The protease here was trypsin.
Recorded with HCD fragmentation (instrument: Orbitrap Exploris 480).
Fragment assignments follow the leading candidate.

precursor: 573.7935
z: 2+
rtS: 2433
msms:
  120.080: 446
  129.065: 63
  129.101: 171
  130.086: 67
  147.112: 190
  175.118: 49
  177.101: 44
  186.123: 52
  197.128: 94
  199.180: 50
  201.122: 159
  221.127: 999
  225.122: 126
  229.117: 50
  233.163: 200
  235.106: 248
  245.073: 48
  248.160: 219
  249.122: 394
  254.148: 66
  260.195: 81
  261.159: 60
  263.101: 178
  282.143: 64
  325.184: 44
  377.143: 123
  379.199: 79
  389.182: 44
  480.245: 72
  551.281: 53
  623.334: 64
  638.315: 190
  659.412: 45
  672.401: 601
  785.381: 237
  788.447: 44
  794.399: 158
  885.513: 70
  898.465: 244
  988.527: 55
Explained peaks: y1 (147.112); y2 (248.160); y3 (379.199); y4 (480.245); y5 (551.281); y6 (638.315); y7 (785.381); y8 (898.465); b2 (249.122); y1-H2O (129.101); y1-NH3 (130.086); a2 (221.127); int FL-CO (233.163); int FS (235.106); int FL (261.159); imm F (120.080)
Candidate: TFLFSATMTK
Confidence: probable, 90%
Lower-ranked matches: [Gln->pyro-Glu]-QLGAGNFDITK (outside chance, 5%)
More than one sequence is compatible with the scan.
PTMs: none
Molecular formula: C53H83N11O15S
Calculated mass: 1145.5791 Da
Share of listed intensity explained: 62%